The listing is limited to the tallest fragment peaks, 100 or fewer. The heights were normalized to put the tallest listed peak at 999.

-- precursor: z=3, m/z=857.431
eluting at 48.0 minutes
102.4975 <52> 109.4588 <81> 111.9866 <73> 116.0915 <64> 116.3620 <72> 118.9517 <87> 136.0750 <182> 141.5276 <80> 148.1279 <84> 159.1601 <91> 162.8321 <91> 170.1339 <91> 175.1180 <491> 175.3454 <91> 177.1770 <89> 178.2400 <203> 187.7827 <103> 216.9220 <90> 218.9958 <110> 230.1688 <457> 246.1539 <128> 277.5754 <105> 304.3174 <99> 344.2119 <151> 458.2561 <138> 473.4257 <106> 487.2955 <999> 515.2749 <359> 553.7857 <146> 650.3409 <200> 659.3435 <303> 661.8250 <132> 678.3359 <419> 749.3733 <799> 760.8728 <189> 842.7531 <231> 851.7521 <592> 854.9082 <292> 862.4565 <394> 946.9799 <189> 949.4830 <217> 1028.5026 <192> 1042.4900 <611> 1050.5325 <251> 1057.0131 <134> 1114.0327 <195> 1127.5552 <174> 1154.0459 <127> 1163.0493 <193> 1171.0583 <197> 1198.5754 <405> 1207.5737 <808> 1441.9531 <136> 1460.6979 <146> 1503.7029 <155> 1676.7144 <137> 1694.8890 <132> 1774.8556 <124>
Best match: [TMT6plex]-NNGYAISTPTSEQYRGDGIAAR
How sure: 0.99
Modified residues: a TMT 6/10/11-plex tag on the N-terminus; Intensity explained: 69%; Bond coverage: 15 of 21; Order not shown by the fragments: P9-T10, S11-E12, Q13-R15, G16-D17, G18-I19
Assignments: 175.1180 is y1+; 246.1539 is y2+; 487.2955 is y5+; 659.3435 is y7+; 553.7857 is y10++; 661.8250 is y12++; 760.8728 is y14++; 854.9082 is y16++; 946.9799 is y18++; 1028.5026 is y19++; 1057.0131 is y20++; 1114.0327 is y21++; 344.2119 is b1+; 458.2561 is b2+; 515.2749 is b3+; 678.3359 is b4+; 749.3733 is b5+; 862.4565 is b6+; 949.4830 is b7+; 1050.5325 is b8+; 1042.4900 is b17++; 1127.5552 is b19++; 1198.5754 is b21++; 1503.7029 is y14-NH3+; 1154.0459 is b20-H2O++; 650.3409 is a4+; 851.7521 is p-NH3+++; 136.0750 is immonium Y; 230.1688 is tag ion

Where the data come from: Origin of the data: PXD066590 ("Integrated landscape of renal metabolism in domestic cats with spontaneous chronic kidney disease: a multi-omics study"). Species sampled: Felis catus. Conditions of this sample: material: kidney cortex. enzyme=trypsin. The mass spectrometer was Orbitrap Fusion Lumos.